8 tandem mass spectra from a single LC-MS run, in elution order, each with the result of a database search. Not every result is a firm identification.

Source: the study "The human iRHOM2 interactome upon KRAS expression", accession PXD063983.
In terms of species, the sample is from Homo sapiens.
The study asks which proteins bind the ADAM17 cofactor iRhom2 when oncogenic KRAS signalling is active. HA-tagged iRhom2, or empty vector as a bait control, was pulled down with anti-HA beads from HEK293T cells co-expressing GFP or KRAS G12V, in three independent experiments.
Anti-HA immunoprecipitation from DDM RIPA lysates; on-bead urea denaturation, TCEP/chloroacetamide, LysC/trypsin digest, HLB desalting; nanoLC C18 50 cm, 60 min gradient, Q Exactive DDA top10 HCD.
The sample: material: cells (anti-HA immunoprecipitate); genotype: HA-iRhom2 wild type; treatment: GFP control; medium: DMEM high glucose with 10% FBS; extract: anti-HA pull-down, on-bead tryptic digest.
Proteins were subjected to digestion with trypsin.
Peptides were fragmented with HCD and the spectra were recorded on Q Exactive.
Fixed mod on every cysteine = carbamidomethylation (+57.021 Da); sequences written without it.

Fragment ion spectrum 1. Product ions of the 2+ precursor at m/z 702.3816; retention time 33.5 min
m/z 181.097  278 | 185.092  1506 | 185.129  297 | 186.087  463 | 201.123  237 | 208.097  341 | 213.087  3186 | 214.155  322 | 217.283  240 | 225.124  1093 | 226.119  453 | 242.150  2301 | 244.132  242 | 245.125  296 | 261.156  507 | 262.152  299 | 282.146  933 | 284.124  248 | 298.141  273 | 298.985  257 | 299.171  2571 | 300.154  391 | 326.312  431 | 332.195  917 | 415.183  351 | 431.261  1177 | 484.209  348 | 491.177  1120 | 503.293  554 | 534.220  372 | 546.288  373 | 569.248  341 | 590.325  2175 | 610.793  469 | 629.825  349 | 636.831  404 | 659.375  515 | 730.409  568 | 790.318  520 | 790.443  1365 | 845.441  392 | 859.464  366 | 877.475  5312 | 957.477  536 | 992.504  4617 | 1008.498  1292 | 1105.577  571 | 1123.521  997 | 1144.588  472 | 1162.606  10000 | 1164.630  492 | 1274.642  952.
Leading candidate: IQGLDSSLSLQSR (confident)
PTMs: none
Share of listed intensity explained: 62%
Observed mass: 1402.749 Da
Annotated peaks: 262.152 (y(2)), 503.293 (y(4)), 590.325 (y(5)), 790.443 (y(7)), 877.475 (y(8)), 992.504 (y(9)), 1105.577 (y(10)), 1162.606 (y(11)), 242.150 (b(2)), 299.171 (b(3)), 245.125 (y(2)-NH3), 859.464 (y(8)-H2O), 1144.588 (y(11)-H2O), 636.831 (y(12)-H2O^2), 225.124 (b(2)-NH3), 282.146 (b(3)-NH3), 214.155 (a(2)), 186.087 (int. QG), 201.123 (int. SL)
Probable second peptide in the scan: LAPDYDALDVANK/2 at m/z 702.86, with 185.129 (b(2)), 261.156 (y(2)), 332.195 (y(3)), 431.261 (y(4)), 546.288 (y(5)), 659.375 (y(6)), 730.409 (y(7)), 845.441 (y(8)), 1008.498 (y(9)), 1123.521 (y(10))

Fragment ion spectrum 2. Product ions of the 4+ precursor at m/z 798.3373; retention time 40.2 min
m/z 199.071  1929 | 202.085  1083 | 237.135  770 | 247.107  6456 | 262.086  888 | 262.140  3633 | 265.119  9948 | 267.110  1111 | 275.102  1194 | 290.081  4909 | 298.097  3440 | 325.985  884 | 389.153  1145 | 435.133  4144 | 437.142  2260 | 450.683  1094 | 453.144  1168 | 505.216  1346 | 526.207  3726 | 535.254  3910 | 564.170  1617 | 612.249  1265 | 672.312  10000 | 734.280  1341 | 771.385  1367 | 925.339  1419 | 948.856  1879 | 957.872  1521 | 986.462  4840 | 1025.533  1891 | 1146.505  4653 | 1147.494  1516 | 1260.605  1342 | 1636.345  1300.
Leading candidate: EYCEFMHGYFHEEATLCSQVHCLDK (probable)
PTMs: only the fixed ones
Share of listed intensity explained: 69%
Observed mass: 3189.320 Da
Annotated peaks: 262.140 (y(2)), 535.254 (y(4)), 672.312 (y(5)), 771.385 (y(6)), 986.462 (y(8)), 1146.505 (y(9)), 453.144 (b(3)), 275.102 (b(2)-H2O), 435.133 (b(3)-H2O), 564.170 (b(4)-H2O), 265.119 (a(2)), 237.135 (int. VH), 262.086 (int. CE-CO), 267.110 (int. HE), 290.081 (int. CE), 298.097 (int. HC), 505.216 (int. HGYF), 526.207 (int. HCLD)

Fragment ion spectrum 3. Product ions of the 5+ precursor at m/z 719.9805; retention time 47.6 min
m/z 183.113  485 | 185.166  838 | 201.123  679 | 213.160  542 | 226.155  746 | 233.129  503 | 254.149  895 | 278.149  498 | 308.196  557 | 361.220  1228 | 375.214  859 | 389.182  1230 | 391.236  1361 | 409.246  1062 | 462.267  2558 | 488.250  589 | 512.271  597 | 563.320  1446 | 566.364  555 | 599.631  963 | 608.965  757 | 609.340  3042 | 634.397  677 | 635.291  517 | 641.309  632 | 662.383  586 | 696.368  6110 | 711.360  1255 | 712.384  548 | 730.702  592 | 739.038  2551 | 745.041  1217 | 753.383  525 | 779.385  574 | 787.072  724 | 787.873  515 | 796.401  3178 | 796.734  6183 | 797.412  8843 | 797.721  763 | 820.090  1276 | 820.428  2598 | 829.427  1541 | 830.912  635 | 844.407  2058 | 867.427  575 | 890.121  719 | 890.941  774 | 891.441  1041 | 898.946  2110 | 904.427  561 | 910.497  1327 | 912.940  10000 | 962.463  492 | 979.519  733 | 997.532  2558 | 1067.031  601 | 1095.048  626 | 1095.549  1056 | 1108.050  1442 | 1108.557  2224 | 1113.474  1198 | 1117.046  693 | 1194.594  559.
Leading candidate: AFRHPEEM[Oxidation]DRPHAPHPPLTPGVLSLTSFTSVR (likely); or AFRHPEEMDRPHAPH[Oxidation]PPLTPGVLSLTSFTSVR (unlikely)
Observed mass: 3594.866 Da
Annotated peaks (best match): 361.220 (y(3)), 462.267 (y(4)), 609.340 (y(5)), 696.368 (y(6)), 797.412 (y(7)), 910.497 (y(8)), 997.532 (y(9)), 375.214 (b(3)), 512.271 (b(4)), 867.427 (b(7)), 844.407 (b(14)^2), 641.309 (b(16)^3), 711.360 (b(18)^3), 1117.046 (b(19)^2), 745.041 (b(19)^3), 796.401 (b(21)^3), 979.519 (y(9)-H2O), 1108.050 (b(19)-H2O^2), 183.113 (int. LS-H2O), 185.166 (int. VL-CO), 201.123 (int. LS), 213.160 (int. VL), 254.149 (int. PGV), 308.196 (int. PPL), 409.246 (int. PPLT), 563.320 (int. PPLTPG), 796.734 (b(21)^3 iso1), 1108.557 (b(19)-H2O^2 iso1)

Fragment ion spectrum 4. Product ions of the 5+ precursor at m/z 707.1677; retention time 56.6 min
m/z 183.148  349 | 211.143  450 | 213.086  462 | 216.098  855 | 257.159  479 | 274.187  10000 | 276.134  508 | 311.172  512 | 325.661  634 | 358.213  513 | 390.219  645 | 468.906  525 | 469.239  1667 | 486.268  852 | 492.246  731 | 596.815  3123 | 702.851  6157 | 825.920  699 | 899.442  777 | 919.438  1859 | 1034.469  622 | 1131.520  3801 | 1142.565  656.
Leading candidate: LSQYLDSSQVKPLFQFFVPDALNDRHPDVR (probable)
PTMs: none
Share of listed intensity explained: 79%
Observed mass: 3530.802 Da
Annotated peaks: 274.187 (y(2)), 486.268 (y(4)), 390.219 (y(6)^2), 596.815 (y(10)^2), 702.851 (y(12)^2), 468.906 (y(12)^3), 825.920 (y(14)^2), 899.442 (y(15)^2), 492.246 (b(4)), 257.159 (y(2)-NH3), 469.239 (y(4)-NH3), 311.172 (b(3)-H2O), 183.148 (int. PL-CO), 211.143 (int. PL), 213.086 (int. PD), 216.098 (int. SQ), 276.134 (int. FQ), 358.213 (int. PLF)

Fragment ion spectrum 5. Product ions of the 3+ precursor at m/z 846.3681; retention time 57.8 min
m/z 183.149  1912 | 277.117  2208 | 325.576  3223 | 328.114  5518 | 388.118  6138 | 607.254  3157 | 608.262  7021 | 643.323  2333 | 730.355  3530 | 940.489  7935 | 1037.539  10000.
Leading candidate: EEM[Oxidation]SSMPDDVFESPPLSASYFR (possible); or EEMSSM[Oxidation]PDDVFESPPLSASYFR (unlikely)
Observed mass: 2536.082 Da
Annotated peaks (best match): 643.323 (y(5)), 730.355 (y(6)), 940.489 (y(8)), 1037.539 (y(9)), 388.118 (b(3)-H2O), 277.117 (int. FE), 328.114 (int. PDD)

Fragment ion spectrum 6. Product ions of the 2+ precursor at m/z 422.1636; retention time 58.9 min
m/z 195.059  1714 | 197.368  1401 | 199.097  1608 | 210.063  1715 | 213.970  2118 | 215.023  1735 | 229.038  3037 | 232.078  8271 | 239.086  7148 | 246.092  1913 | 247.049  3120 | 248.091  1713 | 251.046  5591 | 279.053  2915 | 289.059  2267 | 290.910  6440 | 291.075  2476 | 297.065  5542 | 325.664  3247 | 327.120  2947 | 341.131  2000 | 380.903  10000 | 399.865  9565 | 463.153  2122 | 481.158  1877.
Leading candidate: no confident match
Observed mass: 842.313 Da

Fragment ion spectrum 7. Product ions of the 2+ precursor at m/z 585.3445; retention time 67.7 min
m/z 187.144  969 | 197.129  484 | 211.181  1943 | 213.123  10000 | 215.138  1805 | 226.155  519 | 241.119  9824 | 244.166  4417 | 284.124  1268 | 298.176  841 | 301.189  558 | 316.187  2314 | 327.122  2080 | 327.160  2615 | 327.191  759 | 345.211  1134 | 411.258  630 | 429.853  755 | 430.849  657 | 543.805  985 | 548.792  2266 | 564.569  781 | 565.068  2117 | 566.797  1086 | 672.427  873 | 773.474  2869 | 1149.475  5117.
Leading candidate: unidentified
Observed mass: 1168.674 Da

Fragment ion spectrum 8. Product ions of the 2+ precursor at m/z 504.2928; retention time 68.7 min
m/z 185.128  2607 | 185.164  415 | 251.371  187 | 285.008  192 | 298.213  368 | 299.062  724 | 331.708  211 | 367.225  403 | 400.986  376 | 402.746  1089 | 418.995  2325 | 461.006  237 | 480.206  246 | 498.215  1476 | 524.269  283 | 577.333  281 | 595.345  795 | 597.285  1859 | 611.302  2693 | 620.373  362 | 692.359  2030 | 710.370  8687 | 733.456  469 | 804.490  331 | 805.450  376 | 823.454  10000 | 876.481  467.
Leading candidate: LALDTSFLK (probable)
PTMs: none
Share of listed intensity explained: 65%
Observed mass: 1006.571 Da
Annotated peaks: 595.345 (y(5)), 710.370 (y(6)), 823.454 (y(7)), 185.128 (b(2)), 298.213 (b(3)), 577.333 (y(5)-H2O), 692.359 (y(6)-H2O), 805.450 (y(7)-H2O), 876.481 (y(8)-H2O)